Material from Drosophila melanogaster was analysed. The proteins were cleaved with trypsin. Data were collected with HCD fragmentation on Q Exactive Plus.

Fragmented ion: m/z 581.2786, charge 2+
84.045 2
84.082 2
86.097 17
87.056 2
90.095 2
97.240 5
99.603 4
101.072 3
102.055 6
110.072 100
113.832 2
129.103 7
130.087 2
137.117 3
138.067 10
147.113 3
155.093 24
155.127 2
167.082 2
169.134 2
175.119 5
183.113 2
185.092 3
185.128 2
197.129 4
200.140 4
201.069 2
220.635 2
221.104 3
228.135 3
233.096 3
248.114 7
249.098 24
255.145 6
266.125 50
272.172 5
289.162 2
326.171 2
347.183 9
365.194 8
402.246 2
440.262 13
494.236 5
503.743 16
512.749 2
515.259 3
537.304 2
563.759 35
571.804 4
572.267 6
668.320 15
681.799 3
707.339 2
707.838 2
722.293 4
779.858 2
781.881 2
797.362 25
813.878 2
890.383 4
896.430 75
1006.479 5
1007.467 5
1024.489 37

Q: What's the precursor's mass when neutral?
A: M = (m/z − 1.00728) × 2 = 1160.543 Da.

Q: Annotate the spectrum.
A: {"84.045": "Imm-E-H2O", "101.072": "Imm-Q", "102.055": "Imm-E", "110.072": "Imm-H", "175.119": "y1", "200.140": "internal QV-CO", "220.635": "y4^2+", "228.135": "internal QV", "248.114": "b2-H2O", "249.098": "b2-NH3", "255.145": "y2-NH3", "266.125": "b2", "272.172": "y2", "347.183": "b3-H2O", "365.194": "b3", "440.262": "y4", "494.236": "b4", "503.743": "y8-H2O^2+", "512.749": "y8^2+", "572.267": "precursor-H2O^2+", "668.320": "y5", "722.293": "b5", "797.362": "y6", "890.383": "b7", "896.430": "y7", "1006.479": "y8-H2O", "1007.467": "y8-NH3", "1024.489": "y8"}

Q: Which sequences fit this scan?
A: HQVEC[Nethylmaleimide]PAPR, probability 99%

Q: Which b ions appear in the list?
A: b2, b3, b4, b5 and b7.